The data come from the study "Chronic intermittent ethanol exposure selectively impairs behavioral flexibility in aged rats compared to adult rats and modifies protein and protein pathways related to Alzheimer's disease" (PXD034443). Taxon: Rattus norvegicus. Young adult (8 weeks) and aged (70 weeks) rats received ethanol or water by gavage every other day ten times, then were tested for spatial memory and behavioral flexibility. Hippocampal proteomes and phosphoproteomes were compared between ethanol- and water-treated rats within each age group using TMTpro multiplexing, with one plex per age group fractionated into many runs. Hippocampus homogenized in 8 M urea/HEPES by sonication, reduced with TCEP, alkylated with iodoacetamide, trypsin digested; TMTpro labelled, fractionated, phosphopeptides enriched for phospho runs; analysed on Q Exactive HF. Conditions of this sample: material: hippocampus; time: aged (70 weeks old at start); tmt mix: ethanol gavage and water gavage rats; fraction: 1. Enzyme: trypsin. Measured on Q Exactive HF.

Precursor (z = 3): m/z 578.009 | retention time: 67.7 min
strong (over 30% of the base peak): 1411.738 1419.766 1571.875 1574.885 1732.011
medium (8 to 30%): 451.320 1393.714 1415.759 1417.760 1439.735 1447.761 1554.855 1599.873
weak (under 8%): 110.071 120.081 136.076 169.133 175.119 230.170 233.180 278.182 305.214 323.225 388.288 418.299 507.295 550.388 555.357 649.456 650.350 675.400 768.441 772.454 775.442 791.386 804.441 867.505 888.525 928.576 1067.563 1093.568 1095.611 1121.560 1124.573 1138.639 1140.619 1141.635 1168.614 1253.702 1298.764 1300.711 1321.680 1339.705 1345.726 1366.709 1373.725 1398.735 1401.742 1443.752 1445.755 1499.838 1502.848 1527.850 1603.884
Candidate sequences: no reliable match